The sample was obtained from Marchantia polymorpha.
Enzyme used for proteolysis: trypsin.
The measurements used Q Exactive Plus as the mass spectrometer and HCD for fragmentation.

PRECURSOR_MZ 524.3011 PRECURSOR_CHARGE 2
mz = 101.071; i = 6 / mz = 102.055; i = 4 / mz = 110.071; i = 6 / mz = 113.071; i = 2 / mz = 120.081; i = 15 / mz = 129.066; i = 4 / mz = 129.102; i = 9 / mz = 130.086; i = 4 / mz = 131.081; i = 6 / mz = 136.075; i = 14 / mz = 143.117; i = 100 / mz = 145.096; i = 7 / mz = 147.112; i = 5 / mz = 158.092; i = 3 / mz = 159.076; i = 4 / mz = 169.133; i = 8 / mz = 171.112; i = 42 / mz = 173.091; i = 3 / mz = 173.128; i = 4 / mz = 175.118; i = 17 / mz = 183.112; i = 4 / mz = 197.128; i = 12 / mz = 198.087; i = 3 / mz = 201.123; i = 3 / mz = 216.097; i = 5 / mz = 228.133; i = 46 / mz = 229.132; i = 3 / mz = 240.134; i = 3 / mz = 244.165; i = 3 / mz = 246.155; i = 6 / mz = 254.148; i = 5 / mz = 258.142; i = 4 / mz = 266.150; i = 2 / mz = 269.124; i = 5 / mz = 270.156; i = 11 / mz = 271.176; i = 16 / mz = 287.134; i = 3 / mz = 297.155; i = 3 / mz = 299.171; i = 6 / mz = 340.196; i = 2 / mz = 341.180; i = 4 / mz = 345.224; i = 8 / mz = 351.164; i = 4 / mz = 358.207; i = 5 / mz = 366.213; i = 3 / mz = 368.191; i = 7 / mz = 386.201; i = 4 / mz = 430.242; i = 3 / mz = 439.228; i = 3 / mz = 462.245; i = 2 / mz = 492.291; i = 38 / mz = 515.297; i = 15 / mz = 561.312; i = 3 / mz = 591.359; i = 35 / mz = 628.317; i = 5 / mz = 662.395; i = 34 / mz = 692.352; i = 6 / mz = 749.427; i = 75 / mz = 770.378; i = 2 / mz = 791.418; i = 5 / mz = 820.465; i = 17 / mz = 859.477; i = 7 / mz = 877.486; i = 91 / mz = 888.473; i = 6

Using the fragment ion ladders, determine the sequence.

The precursor is at m/z 524.3011, its charge is 2+, and its neutral mass is 1046.588 Da.

y ladder, starting at 19.018 for water plus a proton, read from the C-terminus:
y1 175.118: +156.100 = R
y2 246.155: +71.037 = A
y3 345.224: +99.069 = V
y4 492.291: +147.067 = F
y5 591.359: +99.068 = V
y6 662.395: +71.036 = A
y7 749.427: +87.032 = S
y8 820.465: +71.038 = A
y9 877.486: +57.021 = G
From the last y ion to the whole peptide (MH+): 170.11 = a gap, perhaps A + V, or G + L/I

b ions, from the N-terminus, starting at a proton (1.007):
b2 171.112: +170.105 = a gap, perhaps A + V, or G + L/I
b3 228.133: +57.021 = G
b4 299.171: +71.038 = A
b5 386.201: +87.030 = S

Putting the steps together: [170.105]GASAVFVAR. This is not a full sequence.

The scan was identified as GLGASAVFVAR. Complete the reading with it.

170.105: GL, 170.106 by calculation
Calculated mass 1046.587 Da; observed 1046.588 Da.

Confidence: 0.99
Assignments:
101.071,int GA-CO
120.081,F immonium
129.066,int GA
131.081,int AS-CO
143.117,a2
158.092,y1-NH3
159.076,int AS
171.112,b2
175.118,y1
198.087,int GAS-H2O
216.097,int GAS
228.133,b3
240.134,int SAV-H2O
246.155,y2
258.142,int SAV
271.176,a4
287.134,int GASA
299.171,b4
345.224,y3
358.207,a5
366.213,y7-H2O 2+
368.191,b5-H2O
386.201,b5
430.242,y9-H2O 2+
439.228,b6-H2O
492.291,y4
515.297,precursor-H2O 2+
591.359,y5
662.395,y6
749.427,y7
820.465,y8
859.477,y9-H2O
877.486,y9